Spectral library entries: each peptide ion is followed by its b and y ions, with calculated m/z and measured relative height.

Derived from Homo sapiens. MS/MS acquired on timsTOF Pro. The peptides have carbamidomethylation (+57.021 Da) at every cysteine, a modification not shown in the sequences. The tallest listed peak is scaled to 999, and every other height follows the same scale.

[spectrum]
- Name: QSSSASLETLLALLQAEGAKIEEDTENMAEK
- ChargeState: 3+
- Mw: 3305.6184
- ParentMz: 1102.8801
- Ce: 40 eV
Mass,Int.,Annotation
1502.755,730,y28++
1323.663,559,y24++
1259.141,870,y23++
1243.137,494,b24++
1195.478,333,y10
1188.611,999,b12
1152.075,806,y21++
1117.573,387,b11
1095.533,774,y20++
1060.015,741,y19++
1056.581,398,b21++
1004.490,548,b10
1003.473,634,y18++
946.931,956,y17++
937.393,505,y8
891.405,462,b9
882.901,698,y16++
661.315,559,b7
592.276,870,y5
461.199,419,b5

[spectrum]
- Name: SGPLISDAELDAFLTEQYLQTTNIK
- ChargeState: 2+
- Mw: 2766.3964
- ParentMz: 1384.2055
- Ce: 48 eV
Mass,Int.,Annotation
1451.774,226,y12
1316.637,678,b13
1169.568,535,b12
870.420,809,b9
741.378,583,b8
704.394,678,y6
576.335,999,y5
468.282,725,b5
355.198,630,b4

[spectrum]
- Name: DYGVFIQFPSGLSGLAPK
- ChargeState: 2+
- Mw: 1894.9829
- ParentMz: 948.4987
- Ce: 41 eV
Mass,Int.,Annotation
1461.810,321,y14
1073.599,339,y11
970.467,428,b8
926.531,232,y10
829.478,874,y9
823.398,633,b7
695.340,294,b6
582.256,562,b5
435.187,553,b4
336.119,999,b3

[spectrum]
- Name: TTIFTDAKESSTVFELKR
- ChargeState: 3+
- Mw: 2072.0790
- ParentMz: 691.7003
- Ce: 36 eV
Mass,Int.,Annotation
1195.632,377,y10
1094.536,377,b10
1066.589,226,y9
986.523,415,y17++
979.557,490,y8
935.999,628,y16++
892.525,427,y7
879.457,534,y15++
805.923,603,y14++
791.477,578,y6
697.886,57,y12++
692.409,999,y5
679.330,748,b6
662.367,609,y11++
545.341,427,y4

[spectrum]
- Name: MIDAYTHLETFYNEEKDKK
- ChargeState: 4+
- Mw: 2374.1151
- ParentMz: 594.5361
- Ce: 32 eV
Mass,Int.,Annotation
1301.637,412,y10
993.451,659,b16++
891.439,649,y14++
890.458,639,y7
840.915,608,y13++
776.415,525,y6
518.330,999,y4
431.196,371,b4
275.208,855,y2

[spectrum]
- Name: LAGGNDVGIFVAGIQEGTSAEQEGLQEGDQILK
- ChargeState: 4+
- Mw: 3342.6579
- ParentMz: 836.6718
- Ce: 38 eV
Mass,Int.,Annotation
1284.695,495,b14
1229.637,95,y11
1171.611,352,b13
1115.545,190,y21++
1114.589,476,b12
1043.573,447,y9
1043.552,361,b11
1030.493,951,y19++
966.463,638,y18++
944.484,913,b10
930.489,542,y8
901.942,780,y17++
873.431,790,y16++
802.430,276,y7
797.415,638,b9
684.331,514,b8
679.352,999,y12++
673.388,295,y6
627.310,447,b7
616.366,704,y5
528.241,476,b6
522.290,628,y9++
501.340,923,y4

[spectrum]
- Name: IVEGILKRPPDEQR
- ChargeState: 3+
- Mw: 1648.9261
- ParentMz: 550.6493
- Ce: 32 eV
Mass,Int.,Annotation
768.928,459,y13++
741.353,94,y6
719.394,999,y12++
654.873,472,y11++
626.362,38,y10++
569.820,349,y9++
547.247,357,y4
512.308,162,b5
432.220,217,y3
399.224,425,b4
303.178,306,y2

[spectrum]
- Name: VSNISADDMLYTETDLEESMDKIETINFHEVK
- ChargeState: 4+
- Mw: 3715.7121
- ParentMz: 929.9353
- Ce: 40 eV
Mass,Int.,Annotation
1655.710,271,b15
1458.188,527,y24++
1392.668,705,y23++
1336.126,511,y22++
1310.593,194,b12
1254.594,681,y21++
1244.541,651,b22++
1229.652,643,y10
1204.070,937,y20++
1139.549,743,y19++
1116.568,85,y9
1089.025,720,y18++
1046.482,418,b10
987.526,550,y8
974.970,666,y16++
933.398,581,b9
910.448,558,y15++
886.478,101,y7
845.927,589,y14++
802.358,302,b8
773.394,589,y6
736.891,612,y12++
679.377,999,y11++
572.304,488,b6
512.283,728,y4
414.235,333,b4
301.151,929,b3

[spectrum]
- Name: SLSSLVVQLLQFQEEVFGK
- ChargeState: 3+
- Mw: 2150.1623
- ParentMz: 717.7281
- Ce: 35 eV
Mass,Int.,Annotation
1224.626,825,y10
1111.542,312,y9
983.483,578,y8
927.551,843,b9
836.415,513,y7
832.456,449,y14++
814.467,898,b8
708.356,623,y6
686.408,586,b7
587.340,586,b6
488.271,889,b5
450.271,586,y4
375.187,889,b4
351.203,980,y3
288.155,999,b3

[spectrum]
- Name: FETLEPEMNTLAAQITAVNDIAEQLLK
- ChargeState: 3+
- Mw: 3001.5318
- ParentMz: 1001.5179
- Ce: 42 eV
Mass,Int.,Annotation
1447.677,339,b13
1376.640,176,b12
1314.726,180,y12
1213.679,238,y11
1192.519,119,b10
1192.130,40,y22++
1143.604,269,y21++
1142.642,321,y10
1043.573,233,y9
956.541,449,y18++
929.530,585,y8
849.475,255,y16++
846.388,242,b7
814.503,260,y7
778.438,312,y14++
717.345,92,b6
714.409,414,y13++
701.419,590,y6
657.867,396,y12++
630.382,453,y5
620.293,999,b5
501.340,295,y4
491.250,370,b4
378.166,339,b3
277.118,704,b2
260.197,533,y2